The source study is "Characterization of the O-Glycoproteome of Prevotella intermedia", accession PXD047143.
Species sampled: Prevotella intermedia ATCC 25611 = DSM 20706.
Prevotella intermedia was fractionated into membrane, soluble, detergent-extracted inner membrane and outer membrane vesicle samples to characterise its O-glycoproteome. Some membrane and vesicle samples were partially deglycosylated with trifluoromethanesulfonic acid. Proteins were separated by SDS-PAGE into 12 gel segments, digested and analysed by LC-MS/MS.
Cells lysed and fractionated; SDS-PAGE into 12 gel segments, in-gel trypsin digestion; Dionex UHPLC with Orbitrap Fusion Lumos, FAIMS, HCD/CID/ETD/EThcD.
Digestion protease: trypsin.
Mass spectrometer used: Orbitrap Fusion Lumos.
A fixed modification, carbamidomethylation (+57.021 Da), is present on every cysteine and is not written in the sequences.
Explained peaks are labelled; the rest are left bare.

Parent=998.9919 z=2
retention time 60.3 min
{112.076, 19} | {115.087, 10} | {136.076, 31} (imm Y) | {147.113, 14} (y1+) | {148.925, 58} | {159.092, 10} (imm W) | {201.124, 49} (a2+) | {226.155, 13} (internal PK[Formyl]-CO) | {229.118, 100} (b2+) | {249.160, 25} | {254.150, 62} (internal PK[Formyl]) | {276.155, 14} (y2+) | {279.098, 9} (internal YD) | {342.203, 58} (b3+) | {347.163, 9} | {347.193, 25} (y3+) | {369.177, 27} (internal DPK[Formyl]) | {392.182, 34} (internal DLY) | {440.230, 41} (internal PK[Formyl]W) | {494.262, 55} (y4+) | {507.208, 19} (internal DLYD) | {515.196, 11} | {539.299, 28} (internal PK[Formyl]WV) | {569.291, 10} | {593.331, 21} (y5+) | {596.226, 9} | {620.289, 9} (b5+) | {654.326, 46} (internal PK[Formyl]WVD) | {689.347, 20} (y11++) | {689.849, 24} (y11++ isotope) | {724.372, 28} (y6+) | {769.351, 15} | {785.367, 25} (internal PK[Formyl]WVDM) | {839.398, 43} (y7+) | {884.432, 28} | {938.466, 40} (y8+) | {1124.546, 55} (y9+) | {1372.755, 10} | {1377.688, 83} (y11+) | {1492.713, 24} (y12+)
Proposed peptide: IDLYDPK[Formyl]WVDMVFAEK
Chance of being right: 90%
Modifications: formylation on K7; Precursor error: +2.0 ppm; Residues the ladder does not order: I1-D2, P6-K7